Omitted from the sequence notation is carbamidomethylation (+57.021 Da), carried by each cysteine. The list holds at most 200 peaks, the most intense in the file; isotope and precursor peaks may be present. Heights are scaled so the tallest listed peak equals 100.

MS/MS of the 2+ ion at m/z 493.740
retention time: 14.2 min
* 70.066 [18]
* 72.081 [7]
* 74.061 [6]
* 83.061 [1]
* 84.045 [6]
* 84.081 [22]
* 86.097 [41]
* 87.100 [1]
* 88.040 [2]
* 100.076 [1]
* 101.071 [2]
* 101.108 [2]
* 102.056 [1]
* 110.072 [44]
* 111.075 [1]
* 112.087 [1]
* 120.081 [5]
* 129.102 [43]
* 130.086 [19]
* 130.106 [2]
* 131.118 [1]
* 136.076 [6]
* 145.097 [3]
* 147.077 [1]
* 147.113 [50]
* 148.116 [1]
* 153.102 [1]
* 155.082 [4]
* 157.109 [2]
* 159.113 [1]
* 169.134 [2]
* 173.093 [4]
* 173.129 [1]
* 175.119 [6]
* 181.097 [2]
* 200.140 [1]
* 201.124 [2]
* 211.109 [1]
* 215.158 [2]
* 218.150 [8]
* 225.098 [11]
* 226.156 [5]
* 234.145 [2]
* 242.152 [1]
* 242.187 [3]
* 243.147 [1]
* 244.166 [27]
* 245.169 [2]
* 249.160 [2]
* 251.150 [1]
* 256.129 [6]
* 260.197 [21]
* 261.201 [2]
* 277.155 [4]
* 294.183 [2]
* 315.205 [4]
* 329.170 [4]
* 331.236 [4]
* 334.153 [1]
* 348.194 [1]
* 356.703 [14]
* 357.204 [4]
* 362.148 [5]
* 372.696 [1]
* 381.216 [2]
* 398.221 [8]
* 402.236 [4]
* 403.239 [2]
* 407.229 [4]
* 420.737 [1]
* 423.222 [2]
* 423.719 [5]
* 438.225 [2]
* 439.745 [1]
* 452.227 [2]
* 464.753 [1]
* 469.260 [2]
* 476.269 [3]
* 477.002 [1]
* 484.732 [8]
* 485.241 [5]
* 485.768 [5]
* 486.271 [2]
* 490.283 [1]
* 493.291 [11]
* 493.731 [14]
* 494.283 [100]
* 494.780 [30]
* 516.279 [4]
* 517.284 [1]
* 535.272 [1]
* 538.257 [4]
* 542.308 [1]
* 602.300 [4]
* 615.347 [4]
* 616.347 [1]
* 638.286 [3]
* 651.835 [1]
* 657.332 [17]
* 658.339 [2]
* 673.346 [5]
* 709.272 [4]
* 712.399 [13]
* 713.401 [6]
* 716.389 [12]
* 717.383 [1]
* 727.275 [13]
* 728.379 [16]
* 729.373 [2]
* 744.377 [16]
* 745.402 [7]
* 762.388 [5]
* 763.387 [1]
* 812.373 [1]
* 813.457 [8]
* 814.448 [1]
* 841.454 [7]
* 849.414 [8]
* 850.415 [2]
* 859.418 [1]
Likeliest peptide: HSLNCDIK (confidence 95%)
Modifications: only the fixed ones
Molecular formula: C40H67N13O14S
Share of listed intensity explained: 39%
Cleavages seen: 5 of 7
Order not shown by the fragments: L3-N4, C5-D6
Marked peaks: y_1 at 147.113, y_2 at 260.197, y_6 at 762.388, y_7 at 849.414, b_2 at 225.098, b_4 at 452.227, b_6 at 727.275, y_1-H2O at 129.102, y_1-NH3 at 130.086, y_2-H2O at 242.187, y_6-H2O at 744.377, b_6-H2O at 709.272, p-H2O²⁺ at 484.732, imm(K-NH3) at 84.081, imm(L/I) at 86.097, imm(D) at 88.040, imm(K) at 101.108, imm(H) at 110.072, imm(L/I) M+1 at 87.100, imm(H) M+1 at 111.075, y_1-H2O M+1 at 130.106, y_1 M+1 at 148.116, y_2 M+1 at 261.201, y_6 M+1 at 763.387, y_7 M+1 at 850.415

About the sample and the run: The sample comes from Nasonia vitripennis. Digestion enzyme: trypsin. MS used: Q Exactive HF.